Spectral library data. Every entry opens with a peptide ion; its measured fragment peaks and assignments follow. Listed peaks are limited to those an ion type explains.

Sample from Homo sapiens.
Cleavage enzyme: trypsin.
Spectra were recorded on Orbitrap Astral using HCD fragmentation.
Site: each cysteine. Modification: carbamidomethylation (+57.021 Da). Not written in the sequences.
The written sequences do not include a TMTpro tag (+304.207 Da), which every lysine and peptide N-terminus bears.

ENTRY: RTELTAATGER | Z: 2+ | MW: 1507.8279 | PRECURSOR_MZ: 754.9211
112.087 <14> imm R-NH3
158.092 <6> y1-NH3
175.118 <56> y1
344.156 <7> y3-NH3
445.201 <10> y4-NH3
461.315 <13> b1
488.790 <9> b6(2+)
524.307 <6> b7(2+)
603.341 <6> b9(2+)
667.862 <12> b10(2+)
745.915 <29> p-H2O(2+)
746.407 <100> p-NH3(2+)
818.437 <10> y8
976.569 <8> b6
1047.625 <11> b7
1048.541 <6> y10
1131.628 <7> b8-NH3
1306.722 <18> a10
1334.724 <24> b10
END
Conf.: very strong

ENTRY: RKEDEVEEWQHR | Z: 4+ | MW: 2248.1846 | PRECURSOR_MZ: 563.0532
110.071 <59> imm H
159.091 <34> imm W
175.119 <100> y1
295.150 <13> y2-NH3
312.177 <16> y2
341.558 <15> b3(3+)
379.900 <100> b4(3+)
422.915 <41> b5(3+)
440.238 <20> y3
498.951 <20> b7(3+)
541.963 <25> b8(3+)
558.548 <19> p-H2O(4+)
558.800 <34> p-NH3(4+)
560.835 <21> b4-NH3(2+)
625.355 <21> b5-NH3(2+)
626.316 <48> y4
683.403 <13> b6(2+)
755.359 <36> y5
812.444 <37> b8(2+)
884.402 <32> y6
983.468 <17> y7
1112.510 <55> y8
END
Conf.: very strong

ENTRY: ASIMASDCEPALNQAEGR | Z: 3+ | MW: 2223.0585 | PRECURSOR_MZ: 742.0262
169.097 <37> internal-PA
376.250 <47> b1
432.218 <47> y4
463.283 <40> b2
548.372 <52> a3
576.368 <93> b3
674.323 <48> y6
707.406 <75> b4
778.448 <47> b5
858.441 <26> y8
865.472 <26> b6
938.480 <28> y9-NH3
955.497 <100> y9
END
Conf.: very strong